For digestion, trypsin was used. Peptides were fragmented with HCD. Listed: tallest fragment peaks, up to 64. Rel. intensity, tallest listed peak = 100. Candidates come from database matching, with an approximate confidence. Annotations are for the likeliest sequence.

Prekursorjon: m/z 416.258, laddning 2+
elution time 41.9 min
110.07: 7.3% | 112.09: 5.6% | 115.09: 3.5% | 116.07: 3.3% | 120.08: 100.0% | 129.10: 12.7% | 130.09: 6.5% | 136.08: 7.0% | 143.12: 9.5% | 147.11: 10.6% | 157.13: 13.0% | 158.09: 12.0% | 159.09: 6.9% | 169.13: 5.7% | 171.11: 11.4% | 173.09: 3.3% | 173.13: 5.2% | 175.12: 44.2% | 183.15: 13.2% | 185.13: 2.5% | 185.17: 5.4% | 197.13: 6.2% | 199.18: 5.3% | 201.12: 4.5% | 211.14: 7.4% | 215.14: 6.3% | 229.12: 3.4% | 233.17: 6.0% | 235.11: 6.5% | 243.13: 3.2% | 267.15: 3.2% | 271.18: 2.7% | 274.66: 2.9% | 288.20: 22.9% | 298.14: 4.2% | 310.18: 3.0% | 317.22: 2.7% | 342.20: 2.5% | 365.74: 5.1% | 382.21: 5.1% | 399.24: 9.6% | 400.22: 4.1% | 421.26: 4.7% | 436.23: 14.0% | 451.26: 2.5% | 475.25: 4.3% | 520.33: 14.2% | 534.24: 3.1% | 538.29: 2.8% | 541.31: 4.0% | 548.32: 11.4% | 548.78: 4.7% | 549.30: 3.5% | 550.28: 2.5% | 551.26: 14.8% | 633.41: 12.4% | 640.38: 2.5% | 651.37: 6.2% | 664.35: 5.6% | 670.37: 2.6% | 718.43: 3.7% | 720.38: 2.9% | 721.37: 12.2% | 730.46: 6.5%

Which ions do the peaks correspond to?
175.12 → y_1
158.09 → y_1-NH3
171.11 → b_2
548.32 → y_4
143.12 → a_2
136.08 → Imm-Y
112.09 → Imm-R-NH3
718.43 → y_6
274.66 → y_4++
451.26 → y_3

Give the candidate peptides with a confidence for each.
* LGLPLYR (good, 90%)

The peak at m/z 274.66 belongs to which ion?
Peak m/z 274.66 -> y_4++: the last 4 residues (PLYR), charge 2+.